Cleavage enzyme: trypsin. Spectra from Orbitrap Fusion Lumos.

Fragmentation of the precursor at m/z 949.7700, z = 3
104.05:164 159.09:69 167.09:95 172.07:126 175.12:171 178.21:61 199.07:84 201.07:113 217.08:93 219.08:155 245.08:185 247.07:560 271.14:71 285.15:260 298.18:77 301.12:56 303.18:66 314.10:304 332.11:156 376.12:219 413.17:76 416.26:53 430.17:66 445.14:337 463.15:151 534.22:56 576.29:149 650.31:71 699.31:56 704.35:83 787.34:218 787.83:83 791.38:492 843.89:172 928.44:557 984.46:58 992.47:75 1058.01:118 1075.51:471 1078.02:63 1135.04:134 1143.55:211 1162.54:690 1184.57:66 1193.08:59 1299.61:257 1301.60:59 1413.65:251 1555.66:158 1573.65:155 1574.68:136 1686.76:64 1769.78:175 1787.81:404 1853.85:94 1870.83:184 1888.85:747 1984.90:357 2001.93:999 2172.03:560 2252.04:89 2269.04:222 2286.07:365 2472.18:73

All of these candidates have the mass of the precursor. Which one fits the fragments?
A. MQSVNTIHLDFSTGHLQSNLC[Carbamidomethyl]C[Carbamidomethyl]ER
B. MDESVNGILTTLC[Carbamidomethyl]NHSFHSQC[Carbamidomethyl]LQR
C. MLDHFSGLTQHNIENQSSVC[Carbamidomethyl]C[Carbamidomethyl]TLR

B

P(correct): 99%
Fragment annotation: 104.05 imm(M) | 172.07 int(NG) | 175.12 y1 | 199.07 int(ES-H2O) | 217.08 int(ES) | 219.08 a2 | 245.08 int(DE) | 247.07 b2 | 271.14 int(VNG) | 285.15 int(NGI) | 303.18 y2 | 314.10 int(DES-H2O) | 332.11 int(DES) | 376.12 b3 | 416.26 y3 | 445.14 b4-H2O | 463.15 b4 | 576.29 y4 | 650.31 y10++ | 704.35 y5 | 787.34 y12++ | 791.38 y6 | 843.89 y13++ | 928.44 y7 | 992.47 y16-H2O++ | 1058.01 y17++ | 1075.51 y8 | 1078.02 y18-NH3++ | 1135.04 y19-NH3++ | 1143.55 y19++ | 1162.54 y9 | 1184.57 y20-NH3++ | 1193.08 y20++ | 1299.61 y10 | 1413.65 y11 | 1555.66 y12-H2O | 1573.65 y12 | 1686.76 y13 | 1769.78 y14-H2O | 1787.81 y14 | 1870.83 y15-H2O | 1888.85 y15 | 1984.90 y16-NH3 | 2001.93 y16 | 2172.03 y18 | 2269.04 y19-NH3 | 2286.07 y19 | 2472.18 y21